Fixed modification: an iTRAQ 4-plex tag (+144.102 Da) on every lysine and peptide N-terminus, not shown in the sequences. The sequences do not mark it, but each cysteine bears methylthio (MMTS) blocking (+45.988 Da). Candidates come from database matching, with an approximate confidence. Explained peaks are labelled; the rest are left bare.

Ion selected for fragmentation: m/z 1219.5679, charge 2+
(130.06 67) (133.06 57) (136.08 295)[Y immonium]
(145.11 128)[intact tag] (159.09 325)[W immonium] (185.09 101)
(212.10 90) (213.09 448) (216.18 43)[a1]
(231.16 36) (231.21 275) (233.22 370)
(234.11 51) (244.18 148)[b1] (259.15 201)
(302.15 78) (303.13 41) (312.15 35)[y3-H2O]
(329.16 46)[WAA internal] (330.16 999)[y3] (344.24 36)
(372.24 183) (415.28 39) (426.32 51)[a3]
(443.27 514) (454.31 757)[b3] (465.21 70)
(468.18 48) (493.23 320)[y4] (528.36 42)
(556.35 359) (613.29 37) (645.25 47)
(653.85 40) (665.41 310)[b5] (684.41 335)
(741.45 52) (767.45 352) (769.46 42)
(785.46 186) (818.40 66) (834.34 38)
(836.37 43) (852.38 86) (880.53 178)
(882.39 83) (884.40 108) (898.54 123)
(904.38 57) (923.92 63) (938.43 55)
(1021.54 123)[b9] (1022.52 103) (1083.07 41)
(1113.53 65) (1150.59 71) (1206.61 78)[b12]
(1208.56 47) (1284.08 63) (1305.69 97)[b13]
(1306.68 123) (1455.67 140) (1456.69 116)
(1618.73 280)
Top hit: VPIPNPSGDGAGVCYWAAYPDV
Certainty: 90%
Also possible: n/a
Formula: C108[13C]3H160N25[15N]O32S2
Mass error: +0.3 ppm
Cleavages seen: 8 of 21

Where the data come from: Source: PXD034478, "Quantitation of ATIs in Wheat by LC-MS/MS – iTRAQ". The study's record names Triticum aestivum and Triticum turgidum subsp. durum. Sample conditions: material: wholemeal flour (grain); extract: total extractable protein (50% 1-propanol, Tris-HCl, DTT), tryptic peptides; itraq mix: control cultivar (114, 116) and ATI-silenced line (115, 117). The protease here was trypsin. Data were collected on Q Exactive HF.